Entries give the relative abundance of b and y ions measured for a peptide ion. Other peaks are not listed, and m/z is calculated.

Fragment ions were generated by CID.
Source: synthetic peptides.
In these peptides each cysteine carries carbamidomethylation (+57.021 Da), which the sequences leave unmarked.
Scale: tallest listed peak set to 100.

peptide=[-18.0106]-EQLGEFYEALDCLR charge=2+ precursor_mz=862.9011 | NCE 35
288.203 3 y2
353.182 12 b3
410.203 7 b4
448.234 20 y3
539.246 24 b5
563.261 100 y4
593.782 3 y9²⁺
658.303 5 y10²⁺
676.345 29 y5
686.314 34 b6
743.356 21 y12²⁺
747.382 43 y6
807.385 2 y13²⁺
849.378 24 b7
876.424 34 y7
978.420 22 b8
1039.488 47 y8
1049.457 41 b9
1162.542 49 b10
1186.556 44 y9
1277.568 6 b11
1315.599 2 y10
1372.620 5 y11
1437.599 3 b12
1550.683 6 b13

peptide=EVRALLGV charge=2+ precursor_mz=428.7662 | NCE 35
175.108 100 y2
229.118 4 b2
288.192 35 y3
314.711 3 y6²⁺
341.716 4 b6²⁺
370.227 21 b7²⁺
385.219 9 b3
401.276 9 y4
472.313 3 y5
569.341 19 b5
628.414 13 y6
682.425 69 b6
739.446 25 b7

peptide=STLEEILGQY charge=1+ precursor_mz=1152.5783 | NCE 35
431.214 1 b4
480.245 4 y4
560.256 8 b5
593.329 7 y5
673.340 41 b6
722.372 5 y6
786.424 51 b7
843.446 30 b8
851.415 2 y7
964.499 2 y8
971.504 100 b9

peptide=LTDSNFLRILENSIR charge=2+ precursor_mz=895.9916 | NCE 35
489.278 10 y4
557.341 1 y9²⁺
618.321 3 y5
630.875 2 y10²⁺
678.309 1 b6
731.405 100 y6
752.394 1 b13²⁺
788.926 6 y13²⁺
791.393 2 b7
808.936 2 b14²⁺
839.450 3 y14²⁺
844.489 9 y7
947.495 4 b8
1060.579 3 b9
1173.663 4 b10
1302.705 12 b11
1416.748 2 b12
1503.780 2 b13
1616.864 4 b14

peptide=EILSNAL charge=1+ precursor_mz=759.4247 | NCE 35
243.134 2 b2
317.182 2 y3
356.218 6 b3
404.214 15 y4
443.250 4 b4
517.298 26 y5
557.293 12 b5
628.330 100 b6

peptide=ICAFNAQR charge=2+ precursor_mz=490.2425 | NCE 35
175.119 3 y1
274.122 29 b2
303.178 5 y2
345.159 11 b3
374.215 5 y3
433.701 26 y7²⁺
606.270 2 b5
635.326 26 y5
706.363 100 y6
805.366 2 b7
866.394 9 y7

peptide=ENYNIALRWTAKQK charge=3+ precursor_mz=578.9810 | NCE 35
244.093 3 b2
275.171 12 y2
381.219 2 y6²⁺
403.266 2 y3
407.156 2 b3
459.269 23 y7²⁺
474.303 11 y4
487.756 10 b8²⁺
515.811 24 y8²⁺
521.199 1 b4
551.330 100 y9²⁺
575.351 1 y5
607.872 37 y10²⁺
631.320 1 b10²⁺
634.283 2 b5
664.893 27 y11²⁺
730.886 2 b12²⁺
746.425 48 y12²⁺
761.430 9 y6
794.915 15 b13²⁺
803.447 7 y13²⁺

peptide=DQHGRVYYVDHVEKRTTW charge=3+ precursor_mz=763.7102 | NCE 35
346.198 3 y5²⁺
381.152 2 b3
428.707 3 b7²⁺
460.253 5 y7²⁺
510.238 15 b8²⁺
528.783 100 y8²⁺
559.773 11 b9²⁺
563.294 11 y4
586.296 10 y9²⁺
594.274 2 b5
617.286 25 b10²⁺
635.831 4 y10²⁺
685.815 55 b11²⁺
691.389 51 y5
693.343 6 b6
717.362 7 y11²⁺
735.350 29 b12²⁺
798.894 3 y12²⁺
799.871 30 b13²⁺
820.431 67 y6
848.428 3 y13²⁺
856.406 7 b7
863.918 9 b14²⁺
919.500 40 y7
926.479 2 y14²⁺
941.969 4 b15²⁺
954.989 8 y15²⁺
992.493 1 b16²⁺
1019.469 8 b8
1023.519 8 y16²⁺
1043.017 3 b17²⁺
1056.558 14 y8
1118.538 20 b9
1171.585 10 y9
1233.565 64 b10
1270.654 2 y10
1370.624 2 b11

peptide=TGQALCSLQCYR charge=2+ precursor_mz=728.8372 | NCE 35
287.135 8 b3
338.182 10 y2
358.172 18 b4
471.256 17 b5
493.713 1 y7²⁺
498.213 43 y3
585.773 3 y9²⁺
626.271 46 y4
631.287 9 b6
649.803 12 y10²⁺
678.313 3 y11²⁺
718.319 3 b7
739.356 16 y5
826.388 48 y6
831.403 10 b8
959.461 14 b9
986.418 100 y7
1099.502 36 y8
1119.492 5 b10
1170.539 25 y9
1282.555 10 b11

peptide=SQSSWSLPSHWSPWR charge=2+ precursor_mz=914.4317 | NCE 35
361.198 2 y2
458.251 9 y3
526.757 2 y8²⁺
545.283 15 y4
583.299 1 y9²⁺
626.815 2 y10²⁺
663.273 1 b6
719.854 3 y11²⁺
731.362 15 y5
763.370 6 y12²⁺
776.357 5 b7
806.886 14 y13²⁺
827.376 2 b14²⁺
868.421 8 y6
870.916 6 y14²⁺
873.410 2 b8
955.453 4 y7
1052.506 100 y8
1097.501 7 b10
1165.590 14 y9
1252.622 21 y10
1283.580 12 b11
1370.612 9 b12
1438.702 4 y11
1525.734 2 y12
1612.766 2 y13
1653.745 2 b14

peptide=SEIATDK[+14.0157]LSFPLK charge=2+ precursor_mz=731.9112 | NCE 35
217.082 4 b2
260.197 4 y2
330.166 10 b3
357.250 55 y3
380.198 4 b7²⁺
401.203 19 b4
423.776 4 y7²⁺
436.740 4 b8²⁺
480.256 3 b9²⁺
481.289 2 y8²⁺
502.251 5 b5
504.318 20 y4
531.813 13 y9²⁺
553.790 3 b10²⁺
567.332 20 y10²⁺
591.350 23 y5
602.316 19 b11²⁺
617.278 17 b6
623.874 100 y11²⁺
658.858 8 b12²⁺
688.395 36 y12²⁺
704.434 83 y6
759.388 5 b7
846.545 42 y7
872.472 34 b8
959.504 24 b9
961.572 13 y8
1062.619 27 y9
1106.573 60 b10
1133.656 27 y10
1203.626 2 b11
1246.741 8 y11
1316.710 30 b12

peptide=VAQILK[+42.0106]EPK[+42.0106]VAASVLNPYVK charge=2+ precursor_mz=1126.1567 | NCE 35
409.245 1 y3
412.255 2 b4
506.297 25 y4
525.340 6 b5
580.837 1 y11²⁺
620.340 14 y5
631.379 2 b11²⁺
666.898 1 b12²⁺
695.445 19 b6
714.417 2 y13²⁺
733.424 12 y6
778.938 3 y14²⁺
824.488 37 b7
832.493 7 y7
863.991 2 y15²⁺
919.525 15 y8
920.533 10 y16²⁺
921.540 1 b8
922.038 3 b17²⁺
977.075 6 y17²⁺
990.562 15 y9
1041.104 6 y18²⁺
1053.104 4 b19²⁺
1061.599 29 y10
1091.646 6 b9
1160.667 8 y11
1190.714 17 b10
1261.751 10 b11
1330.773 2 y12
1332.789 9 b12
1419.821 3 b13
1427.826 100 y13
1518.889 3 b14
1556.868 48 y14
1631.973 10 b15
1726.974 15 y15
1746.016 16 b16
1840.058 4 y16